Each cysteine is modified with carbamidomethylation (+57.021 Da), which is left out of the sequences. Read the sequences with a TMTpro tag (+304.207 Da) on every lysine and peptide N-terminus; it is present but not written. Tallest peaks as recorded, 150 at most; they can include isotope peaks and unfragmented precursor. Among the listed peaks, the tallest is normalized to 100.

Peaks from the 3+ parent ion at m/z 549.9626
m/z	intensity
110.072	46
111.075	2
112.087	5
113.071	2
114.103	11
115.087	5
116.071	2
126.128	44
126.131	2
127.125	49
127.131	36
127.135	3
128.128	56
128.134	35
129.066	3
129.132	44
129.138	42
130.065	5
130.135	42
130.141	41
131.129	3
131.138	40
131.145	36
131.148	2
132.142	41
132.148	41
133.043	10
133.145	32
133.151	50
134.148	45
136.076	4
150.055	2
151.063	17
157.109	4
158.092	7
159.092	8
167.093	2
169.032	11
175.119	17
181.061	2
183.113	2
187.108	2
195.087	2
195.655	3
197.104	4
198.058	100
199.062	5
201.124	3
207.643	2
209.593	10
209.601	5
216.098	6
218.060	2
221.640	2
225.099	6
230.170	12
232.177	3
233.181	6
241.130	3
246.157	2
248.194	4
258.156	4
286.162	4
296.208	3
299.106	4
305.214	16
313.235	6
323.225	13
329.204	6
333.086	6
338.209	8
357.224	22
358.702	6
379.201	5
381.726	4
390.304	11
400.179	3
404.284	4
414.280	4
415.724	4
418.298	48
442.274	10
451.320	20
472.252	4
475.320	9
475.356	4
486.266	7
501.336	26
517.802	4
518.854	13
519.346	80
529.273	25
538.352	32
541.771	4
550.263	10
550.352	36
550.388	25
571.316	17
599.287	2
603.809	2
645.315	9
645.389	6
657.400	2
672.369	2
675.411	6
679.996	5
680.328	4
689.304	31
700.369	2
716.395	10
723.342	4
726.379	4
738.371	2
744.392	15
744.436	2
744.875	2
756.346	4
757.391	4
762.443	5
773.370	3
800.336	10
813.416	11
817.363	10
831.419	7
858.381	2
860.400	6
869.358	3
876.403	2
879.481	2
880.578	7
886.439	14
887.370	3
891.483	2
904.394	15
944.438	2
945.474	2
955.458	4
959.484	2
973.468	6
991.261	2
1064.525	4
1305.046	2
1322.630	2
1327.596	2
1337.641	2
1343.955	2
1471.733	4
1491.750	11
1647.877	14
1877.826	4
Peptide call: HEWESHSK
Assignment confidence: near certain
Theoretical neutral mass: 1646.8662 Da; Error: -0.1 ppm; Matched intensity: 51%; Bonds covered: 7 of 7; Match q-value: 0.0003; Protein match: Spectrin beta chain, non-erythrocytic 1-like (LOC103061397, A0A9F2R9Q0); Location: 68-75; Species: Python bivittatus; Stretches of unproven order: none
Interpreted peaks: 451.320 is y1 | 538.352 is y2 | 675.411 is y3 | 338.209 is y3^2 | 762.443 is y4 | 381.726 is y4^2 | 891.483 is y5 | 603.809 is y7^2 | 442.274 is b1 | 221.640 is b1^2 | 571.316 is b2 | 286.162 is b2^2 | 757.391 is b3 | 379.201 is b3^2 | 886.439 is b4 | 973.468 is b5 | 599.287 is b7^2 | 657.400 is y3-H2O | 329.204 is y3-H2O^2 | 744.436 is y4-H2O | 955.458 is b5-H2O | 414.280 is a1 | 945.474 is a5 | 1647.877 is p | 110.072 is imm. H | 159.092 is imm. W | 305.214 is tag ion | 126.128 is reporter ion | 126.131 is reporter ion | 127.125 is reporter ion | 127.131 is reporter ion | 127.135 is reporter ion | 128.128 is reporter ion | 128.134 is reporter ion | 129.132 is reporter ion | 129.138 is reporter ion | 130.135 is reporter ion | 130.141 is reporter ion | 131.138 is reporter ion | 131.145 is reporter ion | 131.148 is reporter ion | 132.142 is reporter ion | 132.148 is reporter ion | 133.145 is reporter ion | 133.151 is reporter ion | 134.148 is reporter ion | 111.075 is imm. H 13C

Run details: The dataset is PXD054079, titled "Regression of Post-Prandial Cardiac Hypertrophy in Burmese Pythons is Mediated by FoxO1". Material from Python bivittatus was analysed. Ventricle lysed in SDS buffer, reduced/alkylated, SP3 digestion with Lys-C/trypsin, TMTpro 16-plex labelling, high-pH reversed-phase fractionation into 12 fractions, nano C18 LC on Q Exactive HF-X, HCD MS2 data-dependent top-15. Proteolysis was carried out with trypsin. Analysis was carried out on Q Exactive HF-X. Charge deconvolution was applied to those fragments whose charge was readable.